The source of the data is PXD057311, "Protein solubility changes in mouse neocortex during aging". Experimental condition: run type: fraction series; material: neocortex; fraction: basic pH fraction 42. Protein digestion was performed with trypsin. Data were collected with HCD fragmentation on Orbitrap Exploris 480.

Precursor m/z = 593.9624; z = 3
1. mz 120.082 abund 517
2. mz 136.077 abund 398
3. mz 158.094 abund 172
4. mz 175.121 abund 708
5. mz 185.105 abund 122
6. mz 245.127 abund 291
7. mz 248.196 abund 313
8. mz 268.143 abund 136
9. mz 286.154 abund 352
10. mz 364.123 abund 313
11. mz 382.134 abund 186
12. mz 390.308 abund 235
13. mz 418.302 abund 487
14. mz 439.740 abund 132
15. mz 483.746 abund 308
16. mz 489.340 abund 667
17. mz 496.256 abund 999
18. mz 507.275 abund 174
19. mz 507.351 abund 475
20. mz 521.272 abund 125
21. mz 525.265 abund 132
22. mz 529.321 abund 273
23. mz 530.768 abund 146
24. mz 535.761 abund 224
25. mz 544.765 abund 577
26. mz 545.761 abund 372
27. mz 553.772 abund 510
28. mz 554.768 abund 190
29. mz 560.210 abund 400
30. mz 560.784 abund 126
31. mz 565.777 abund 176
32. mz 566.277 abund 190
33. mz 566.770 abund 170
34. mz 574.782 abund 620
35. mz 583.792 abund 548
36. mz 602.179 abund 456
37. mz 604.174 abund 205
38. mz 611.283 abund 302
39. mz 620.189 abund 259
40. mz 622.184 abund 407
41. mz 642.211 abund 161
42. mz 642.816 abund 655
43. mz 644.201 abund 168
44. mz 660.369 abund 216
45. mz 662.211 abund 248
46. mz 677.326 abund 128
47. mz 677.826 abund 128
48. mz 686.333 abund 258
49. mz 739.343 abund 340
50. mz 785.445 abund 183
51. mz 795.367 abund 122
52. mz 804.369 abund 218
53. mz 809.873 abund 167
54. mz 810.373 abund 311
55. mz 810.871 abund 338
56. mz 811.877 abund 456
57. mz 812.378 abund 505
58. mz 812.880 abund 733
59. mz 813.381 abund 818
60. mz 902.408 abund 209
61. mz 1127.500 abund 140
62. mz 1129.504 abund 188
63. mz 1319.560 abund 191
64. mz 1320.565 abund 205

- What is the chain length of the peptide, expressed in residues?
  Peptide length = 12 residues.

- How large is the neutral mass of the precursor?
  Subtract 1.00728 from the m/z and multiply the result by 3: 1778.865 Da.

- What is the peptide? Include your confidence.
  1. (tmtpro)-RSENSYQDSFSR, confident

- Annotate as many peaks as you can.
  496.256	y4
175.121	y1
642.816	b8++
120.082	imm(F)
136.077	imm(Y)
739.343	y6
611.283	y5
245.127	y2-NH3
686.333	b9++
660.369	b3-NH3
902.408	y7
1320.565	y11 isotope
1319.560	y11
158.094	y1-NH3
439.740	b5++
677.326	b9-H2O++
677.826	b9-H2O++ isotope
521.272	b6++

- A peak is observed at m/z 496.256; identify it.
  The peak at m/z 496.256 is assigned to y4, which represents the last 4 residues (SFSR), charge 1+.

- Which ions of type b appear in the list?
  b5, b6, b8 and b9.